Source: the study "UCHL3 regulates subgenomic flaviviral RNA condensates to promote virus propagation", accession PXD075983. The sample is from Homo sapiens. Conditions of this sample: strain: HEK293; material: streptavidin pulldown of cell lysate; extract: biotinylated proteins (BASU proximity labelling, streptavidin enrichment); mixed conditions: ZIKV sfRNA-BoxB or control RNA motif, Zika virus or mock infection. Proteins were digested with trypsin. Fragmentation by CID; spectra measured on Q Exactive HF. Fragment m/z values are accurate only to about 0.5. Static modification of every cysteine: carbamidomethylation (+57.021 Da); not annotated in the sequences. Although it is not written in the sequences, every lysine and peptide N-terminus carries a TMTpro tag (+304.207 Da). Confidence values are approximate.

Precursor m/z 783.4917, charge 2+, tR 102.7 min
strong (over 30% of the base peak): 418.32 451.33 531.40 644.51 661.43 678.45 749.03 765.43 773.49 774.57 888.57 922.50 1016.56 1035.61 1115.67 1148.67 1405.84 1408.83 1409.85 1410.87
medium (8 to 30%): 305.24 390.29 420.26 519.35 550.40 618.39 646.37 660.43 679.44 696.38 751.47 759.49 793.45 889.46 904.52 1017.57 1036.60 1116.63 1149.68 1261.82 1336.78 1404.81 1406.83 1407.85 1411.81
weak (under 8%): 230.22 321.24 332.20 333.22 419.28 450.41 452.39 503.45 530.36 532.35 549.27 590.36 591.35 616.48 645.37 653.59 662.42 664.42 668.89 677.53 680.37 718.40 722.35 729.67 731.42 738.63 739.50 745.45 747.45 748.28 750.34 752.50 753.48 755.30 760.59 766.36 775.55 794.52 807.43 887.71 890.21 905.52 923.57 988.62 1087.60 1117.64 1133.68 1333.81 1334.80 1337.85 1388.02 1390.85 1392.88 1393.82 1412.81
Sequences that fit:
1. LLLEDQVK | 0.99
Chemical formula: C59[13C]14H126N12[15N]4O20 | Precursor error: +0.2 ppm | Organism: Homo sapiens | Order taken from the database: none
Labelled peaks: 451.33 -> y1, 550.40 -> y2, 678.45 -> y3, 793.45 -> y4, 922.50 -> y5, 1035.61 -> y6, 1148.67 -> y7, 418.32 -> b1, 531.40 -> b2, 644.51 -> b3, 773.49 -> b4, 888.57 -> b5, 1016.56 -> b6, 1115.67 -> b7, 660.43 -> y3-H2O, 661.43 -> y3-NH3, 904.52 -> y5-H2O, 390.29 -> a1, 503.45 -> a2, 616.48 -> a3, 988.62 -> a6, 774.57 -> prec-H2O++, 419.28 -> b1 isotope, 452.39 -> y1 isotope, 645.37 -> b3 isotope, 662.42 -> y3-NH3 isotope, 679.44 -> y3 isotope, 794.52 -> y4 isotope, 889.46 -> b5 isotope, 923.57 -> y5 isotope, 1036.60 -> y6 isotope, 1116.63 -> b7 isotope, 1149.68 -> y7 isotope